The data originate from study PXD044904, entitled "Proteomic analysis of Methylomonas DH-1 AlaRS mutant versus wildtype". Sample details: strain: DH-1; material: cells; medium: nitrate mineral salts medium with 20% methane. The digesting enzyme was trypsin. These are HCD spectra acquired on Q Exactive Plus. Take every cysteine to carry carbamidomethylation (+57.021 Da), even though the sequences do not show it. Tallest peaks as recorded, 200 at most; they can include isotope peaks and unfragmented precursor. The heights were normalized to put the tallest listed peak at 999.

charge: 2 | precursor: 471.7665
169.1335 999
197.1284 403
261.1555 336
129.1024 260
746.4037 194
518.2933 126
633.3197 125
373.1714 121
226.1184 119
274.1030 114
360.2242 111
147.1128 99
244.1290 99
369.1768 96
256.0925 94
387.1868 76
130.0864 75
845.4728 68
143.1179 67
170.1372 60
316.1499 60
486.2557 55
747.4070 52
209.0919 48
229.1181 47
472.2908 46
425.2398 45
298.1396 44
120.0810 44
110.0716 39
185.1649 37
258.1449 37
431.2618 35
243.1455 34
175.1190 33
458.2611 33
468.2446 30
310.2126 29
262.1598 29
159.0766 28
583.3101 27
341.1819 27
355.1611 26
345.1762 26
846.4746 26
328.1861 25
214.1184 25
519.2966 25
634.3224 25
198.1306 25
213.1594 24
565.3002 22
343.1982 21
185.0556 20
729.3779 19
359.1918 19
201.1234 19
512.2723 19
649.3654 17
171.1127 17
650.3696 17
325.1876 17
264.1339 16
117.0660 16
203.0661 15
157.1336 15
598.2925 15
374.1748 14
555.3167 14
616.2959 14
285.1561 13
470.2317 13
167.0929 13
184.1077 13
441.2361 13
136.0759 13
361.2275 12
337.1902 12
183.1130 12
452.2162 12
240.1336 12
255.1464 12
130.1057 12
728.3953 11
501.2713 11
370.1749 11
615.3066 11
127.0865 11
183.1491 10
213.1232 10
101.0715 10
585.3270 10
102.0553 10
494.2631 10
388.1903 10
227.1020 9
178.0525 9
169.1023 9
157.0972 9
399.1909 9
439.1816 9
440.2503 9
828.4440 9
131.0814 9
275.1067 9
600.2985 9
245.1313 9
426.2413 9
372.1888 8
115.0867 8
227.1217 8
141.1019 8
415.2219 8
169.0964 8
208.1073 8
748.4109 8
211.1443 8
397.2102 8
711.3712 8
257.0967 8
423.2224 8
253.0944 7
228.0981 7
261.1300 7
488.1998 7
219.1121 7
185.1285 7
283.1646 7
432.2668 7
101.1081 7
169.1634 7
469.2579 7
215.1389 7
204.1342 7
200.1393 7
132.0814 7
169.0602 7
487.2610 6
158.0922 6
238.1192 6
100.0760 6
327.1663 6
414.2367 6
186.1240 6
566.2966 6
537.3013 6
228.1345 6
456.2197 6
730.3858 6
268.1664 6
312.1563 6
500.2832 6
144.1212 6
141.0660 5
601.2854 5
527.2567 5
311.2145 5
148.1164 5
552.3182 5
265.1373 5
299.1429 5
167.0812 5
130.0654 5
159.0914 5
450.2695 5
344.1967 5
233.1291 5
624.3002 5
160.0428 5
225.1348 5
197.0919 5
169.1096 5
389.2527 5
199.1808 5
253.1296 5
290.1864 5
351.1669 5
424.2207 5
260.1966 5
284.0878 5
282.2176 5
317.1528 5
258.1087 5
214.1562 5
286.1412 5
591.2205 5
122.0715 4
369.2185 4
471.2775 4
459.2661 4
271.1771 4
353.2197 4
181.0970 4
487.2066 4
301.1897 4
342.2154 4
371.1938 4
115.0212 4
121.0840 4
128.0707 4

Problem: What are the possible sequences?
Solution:
  PVIDSAVNK | 99%

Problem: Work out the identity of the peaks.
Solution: 169.1335 (a2) | 197.1284 (b2) | 261.1555 (y2) | 129.1024 (y1-H2O) | 746.4037 (y7) | 518.2933 (y5) | 633.3197 (y6) | 373.1714 (internal DSAV) | 274.1030 (internal DSA) | 360.2242 (y3) | 147.1128 (y1) | 244.1290 (y2-NH3) | 256.0925 (internal DSA-H2O) | 387.1868 (internal IDSA) | 130.0864 (y1-NH3) | 845.4728 (y8) | 143.1179 (internal AV-CO) | 170.1372 (a2 M+1) | 316.1499 (internal IDS) | 747.4070 (y7 M+1) | 229.1181 (internal ID) | 425.2398 (b4) | 298.1396 (internal IDS-H2O) | 185.1649 (internal VI-CO) | 258.1449 (internal SAV) | 431.2618 (y4) | 243.1455 (y2-H2O) | 310.2126 (b3) | 262.1598 (y2 M+1) | 159.0766 (internal SA) | 583.3101 (b6) | 846.4746 (y8 M+1) | 328.1861 (internal VID) | 214.1184 (internal VN) | 519.2966 (y5 M+1) | 634.3224 (y6 M+1) | 198.1306 (b2 M+1) | 213.1594 (internal VI) | 565.3002 (b6-H2O) | 343.1982 (y3-NH3) | 185.0556 (internal DS-H2O) | 729.3779 (y7-NH3) | 201.1234 (internal ID-CO) | 512.2723 (b5) | 171.1127 (internal AV) | 203.0661 (internal DS) | 374.1748 (internal DSAV M+1) | 555.3167 (a6) | 616.2959 (y6-NH3) | 285.1561 (internal AVN) | 361.2275 (y3 M+1) | 240.1336 (internal SAV-H2O) | 130.1057 (y1-H2O M+1) | 728.3953 (y7-H2O) | 501.2713 (y5-NH3) | 615.3066 (y6-H2O) | 494.2631 (b5-H2O) | 388.1903 (internal IDSA M+1) | 828.4440 (y8-NH3) | 131.0814 (internal SA-CO) | 275.1067 (internal DSA M+1) | 245.1313 (y2-NH3 M+1) | 426.2413 (b4 M+1) | 372.1888 (internal SAVN) | 415.2219 (internal VIDS) | 748.4109 (y7 M+2) | 257.0967 (internal DSA-H2O M+1) | 432.2668 (y4 M+1) | 101.1081 (imm K) | 414.2367 (y4-NH3) | 186.1240 (internal VN-CO) | 730.3858 (y7-NH3 M+1) | 500.2832 (y5-H2O) | 144.1212 (internal AV-CO M+1) | 141.0660 (internal SA-H2O) | 311.2145 (b3 M+1) | 148.1164 (y1 M+1) | 299.1429 (internal IDS-H2O M+1) | 282.2176 (a3) | 317.1528 (internal IDS M+1) | 342.2154 (y3-H2O)

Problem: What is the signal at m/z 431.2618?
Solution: Assignment for m/z 431.2618: y4, i.e. the last 4 residues (AVNK), charge 1+.

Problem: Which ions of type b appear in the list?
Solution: b2, b3, b4, b5 and b6.

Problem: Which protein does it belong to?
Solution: Small ribosomal subunit protein bS20 (rpsT, A0A177MK17, Methylomonas methanica), residues 56 to 64; the same sequence is also encoded elsewhere (other genes: 1).